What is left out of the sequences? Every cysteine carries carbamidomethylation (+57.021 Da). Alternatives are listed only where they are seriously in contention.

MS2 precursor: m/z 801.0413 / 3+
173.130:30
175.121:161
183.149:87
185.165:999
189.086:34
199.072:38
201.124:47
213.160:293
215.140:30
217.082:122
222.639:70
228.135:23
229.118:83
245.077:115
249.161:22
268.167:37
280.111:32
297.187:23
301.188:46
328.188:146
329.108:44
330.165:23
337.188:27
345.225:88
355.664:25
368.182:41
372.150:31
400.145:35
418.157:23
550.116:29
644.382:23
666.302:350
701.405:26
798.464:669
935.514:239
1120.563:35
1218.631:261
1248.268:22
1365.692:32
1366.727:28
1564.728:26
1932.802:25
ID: VLDTGGSDMCFPADHPGWLGLR (fairly confident, 90%)
Modified residues: only the fixed ones | Elemental formula: C105H157N29O32S2 | Precursor error: +1.2 ppm | Explained intensity: 72% | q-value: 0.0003 | Measured neutral mass: 2400.102 Da | Residues the ladder does not order: V1-L2, T4-C10, P12-D14, W18-L19, G20-L21
Ion assignments: 175.121 is y1, 185.165 is a2, 189.086 is int. DT-CO, 199.072 is int. DT-H2O, 201.124 is int. LD-CO, 213.160 is b2, 217.082 is int. DT, 229.118 is int. LD, 328.188 is b3, 330.165 is int. LDT, 345.225 is y3, 644.382 is y5, 701.405 is y6, 798.464 is y7, 935.514 is y8, 1218.631 is y11, 1365.692 is y12

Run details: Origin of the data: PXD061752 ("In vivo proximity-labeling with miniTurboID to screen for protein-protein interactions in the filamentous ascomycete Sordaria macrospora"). Taxonomy: Sordaria macrospora. Experimental condition: material: mycelium, biotin affinity-enriched proteins; medium: Biomalt maize medium. The digestion used trypsin. Instrument for these spectra: Q Exactive HF. Fragment peaks have been charge-reduced to 1+ wherever their charge could be determined.